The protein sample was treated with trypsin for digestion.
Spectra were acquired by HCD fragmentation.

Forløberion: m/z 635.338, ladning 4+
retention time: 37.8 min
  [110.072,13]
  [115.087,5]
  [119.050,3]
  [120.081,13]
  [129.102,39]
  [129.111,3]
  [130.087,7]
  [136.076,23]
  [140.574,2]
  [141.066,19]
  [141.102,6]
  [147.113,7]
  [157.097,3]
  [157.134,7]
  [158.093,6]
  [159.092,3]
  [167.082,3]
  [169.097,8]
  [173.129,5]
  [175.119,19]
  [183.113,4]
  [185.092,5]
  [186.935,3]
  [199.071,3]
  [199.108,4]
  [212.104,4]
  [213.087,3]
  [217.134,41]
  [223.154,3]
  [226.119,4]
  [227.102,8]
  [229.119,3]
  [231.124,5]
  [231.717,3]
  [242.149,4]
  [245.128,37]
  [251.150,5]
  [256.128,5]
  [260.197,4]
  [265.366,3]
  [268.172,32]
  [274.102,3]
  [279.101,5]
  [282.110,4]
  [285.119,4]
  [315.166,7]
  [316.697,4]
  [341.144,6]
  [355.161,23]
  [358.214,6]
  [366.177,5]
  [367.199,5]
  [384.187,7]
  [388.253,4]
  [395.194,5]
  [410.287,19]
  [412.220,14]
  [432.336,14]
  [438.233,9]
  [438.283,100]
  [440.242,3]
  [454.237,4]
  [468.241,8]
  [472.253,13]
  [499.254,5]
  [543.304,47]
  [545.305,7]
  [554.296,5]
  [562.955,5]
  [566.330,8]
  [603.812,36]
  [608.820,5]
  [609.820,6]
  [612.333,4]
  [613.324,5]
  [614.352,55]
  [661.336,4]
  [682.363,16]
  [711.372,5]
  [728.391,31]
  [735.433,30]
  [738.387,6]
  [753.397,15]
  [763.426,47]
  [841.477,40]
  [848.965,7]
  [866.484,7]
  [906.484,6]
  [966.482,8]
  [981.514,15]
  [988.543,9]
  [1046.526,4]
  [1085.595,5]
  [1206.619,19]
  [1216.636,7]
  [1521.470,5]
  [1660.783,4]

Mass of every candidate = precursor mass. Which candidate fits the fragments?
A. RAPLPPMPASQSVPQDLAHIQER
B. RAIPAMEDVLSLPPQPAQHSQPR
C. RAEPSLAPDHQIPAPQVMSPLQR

A, that is, RAPLPPMPASQSVPQDLAHIQER. b and y ions matched in the spectrum: 12 for A, 3 for B and 3 for C.

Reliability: firm, 99%
Identified fragments: 110.072 [immonium H], 158.093 [y1-NH3], 175.119 [y1], 256.128 [internal PAS], 268.172 [b5^2], 315.166 [internal QSV], 316.697 [b6^2], 341.144 [internal PQD], 384.187 [internal PASQ], 410.287 [a4], 412.220 [internal QSVP], 438.283 [b4], 545.305 [y4], 603.812 [y10^2], 608.820 [b12-NH3^2], 682.363 [y5], 735.433 [a7], 753.397 [y6], 763.426 [b7], 866.484 [y7], 981.514 [y8], 1206.619 [y10]